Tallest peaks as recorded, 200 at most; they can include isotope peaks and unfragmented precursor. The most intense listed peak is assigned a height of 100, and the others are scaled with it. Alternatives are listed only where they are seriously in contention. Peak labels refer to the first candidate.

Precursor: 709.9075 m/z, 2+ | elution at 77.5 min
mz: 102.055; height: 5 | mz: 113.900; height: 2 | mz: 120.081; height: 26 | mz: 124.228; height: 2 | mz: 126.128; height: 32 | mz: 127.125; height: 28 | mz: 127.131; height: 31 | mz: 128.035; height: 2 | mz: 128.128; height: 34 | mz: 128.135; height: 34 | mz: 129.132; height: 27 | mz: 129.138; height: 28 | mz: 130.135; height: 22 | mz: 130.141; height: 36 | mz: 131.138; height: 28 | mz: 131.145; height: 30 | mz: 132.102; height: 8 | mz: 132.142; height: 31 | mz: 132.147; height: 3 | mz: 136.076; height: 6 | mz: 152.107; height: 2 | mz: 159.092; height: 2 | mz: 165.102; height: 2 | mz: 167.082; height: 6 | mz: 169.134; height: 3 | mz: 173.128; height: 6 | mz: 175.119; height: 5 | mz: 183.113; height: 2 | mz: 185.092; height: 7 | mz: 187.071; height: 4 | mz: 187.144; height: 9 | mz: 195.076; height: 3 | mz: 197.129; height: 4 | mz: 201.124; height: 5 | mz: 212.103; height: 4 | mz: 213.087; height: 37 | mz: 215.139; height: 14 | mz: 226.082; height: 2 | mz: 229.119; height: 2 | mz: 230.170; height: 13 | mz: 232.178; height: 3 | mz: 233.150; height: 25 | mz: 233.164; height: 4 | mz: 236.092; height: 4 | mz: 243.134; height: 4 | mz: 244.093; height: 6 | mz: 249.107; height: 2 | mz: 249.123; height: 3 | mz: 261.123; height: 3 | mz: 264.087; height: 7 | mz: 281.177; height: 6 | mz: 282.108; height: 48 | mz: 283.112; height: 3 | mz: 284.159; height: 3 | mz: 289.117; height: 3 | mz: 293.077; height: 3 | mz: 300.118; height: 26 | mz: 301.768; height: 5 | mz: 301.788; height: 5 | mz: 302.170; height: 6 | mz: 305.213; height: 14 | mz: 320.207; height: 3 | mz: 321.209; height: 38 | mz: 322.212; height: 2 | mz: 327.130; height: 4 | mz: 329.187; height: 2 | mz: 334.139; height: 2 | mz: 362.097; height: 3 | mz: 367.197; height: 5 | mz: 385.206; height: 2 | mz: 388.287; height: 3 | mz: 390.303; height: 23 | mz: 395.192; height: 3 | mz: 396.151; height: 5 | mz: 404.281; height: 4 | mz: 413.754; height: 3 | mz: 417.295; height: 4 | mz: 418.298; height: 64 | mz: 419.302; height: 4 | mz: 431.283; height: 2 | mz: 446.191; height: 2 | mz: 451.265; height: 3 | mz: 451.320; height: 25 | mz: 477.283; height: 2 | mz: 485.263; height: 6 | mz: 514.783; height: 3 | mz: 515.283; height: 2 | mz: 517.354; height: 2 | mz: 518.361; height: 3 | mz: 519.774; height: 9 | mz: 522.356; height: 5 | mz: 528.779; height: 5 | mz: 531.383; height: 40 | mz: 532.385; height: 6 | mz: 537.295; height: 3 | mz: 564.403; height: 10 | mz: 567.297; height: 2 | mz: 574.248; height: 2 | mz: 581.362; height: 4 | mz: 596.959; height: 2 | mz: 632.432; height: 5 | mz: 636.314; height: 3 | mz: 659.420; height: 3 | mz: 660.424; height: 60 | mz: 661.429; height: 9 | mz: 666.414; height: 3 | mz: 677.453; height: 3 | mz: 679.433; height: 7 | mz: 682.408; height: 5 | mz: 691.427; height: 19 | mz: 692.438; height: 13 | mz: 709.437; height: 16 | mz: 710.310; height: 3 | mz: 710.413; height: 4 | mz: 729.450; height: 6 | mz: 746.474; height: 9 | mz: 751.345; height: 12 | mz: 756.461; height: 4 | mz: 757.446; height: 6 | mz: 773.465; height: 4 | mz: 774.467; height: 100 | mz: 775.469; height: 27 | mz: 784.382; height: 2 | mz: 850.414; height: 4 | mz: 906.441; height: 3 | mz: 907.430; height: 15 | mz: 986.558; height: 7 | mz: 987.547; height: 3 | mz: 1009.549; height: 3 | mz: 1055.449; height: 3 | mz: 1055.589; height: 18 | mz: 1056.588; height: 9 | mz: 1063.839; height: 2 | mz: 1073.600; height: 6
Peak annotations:
  233.150 y2 +TL
  418.298 b1 +(+304.21)-I
  531.383 b2 +I
  660.424 b3 +E
  774.467 b4 +N
  215.139 y2-H2O
  756.461 b4-H2O
  757.446 b4-NH3
  390.303 a1
  632.432 a3
  746.474 a4
  282.108 int(PDS-H2O)
  284.159 int(SLT-H2O)
  300.118 int(PDS)
  302.170 int(SLT)
  327.130 int(NPD)
  102.055 immonium E
  305.213 whole tag
  126.128 reporter
  127.125 reporter
  127.131 reporter
  128.128 reporter
  128.135 reporter
  129.132 reporter
  129.138 reporter
  130.135 reporter
  130.141 reporter
  131.138 reporter
  131.145 reporter
  132.142 reporter
  132.147 reporter
  283.112 int(PDS-H2O) iso1
  419.302 b1 iso1
  532.385 b2 iso1
  661.429 b3 iso1
  775.469 b4 iso1
Assignment: (+304.21)-IIENPDSLTL [98%]
Mods: a TMTpro tag on the N-terminus; Molecular formula: C57[13C]7H108N12[15N]2O21; Theoretical neutral mass: 1417.7989 Da; Mass error: +1.1 ppm; Order taken from the database: P5-L8, T9-L10

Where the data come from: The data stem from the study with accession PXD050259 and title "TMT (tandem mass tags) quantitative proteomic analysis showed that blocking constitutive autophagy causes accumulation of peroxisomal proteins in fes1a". Organism(s): Arabidopsis thaliana. The sample: material: seedlings; medium: MS solid medium. The sample was digested using trypsin. Fragment spectra were generated by HCD and measured on Q Exactive HF.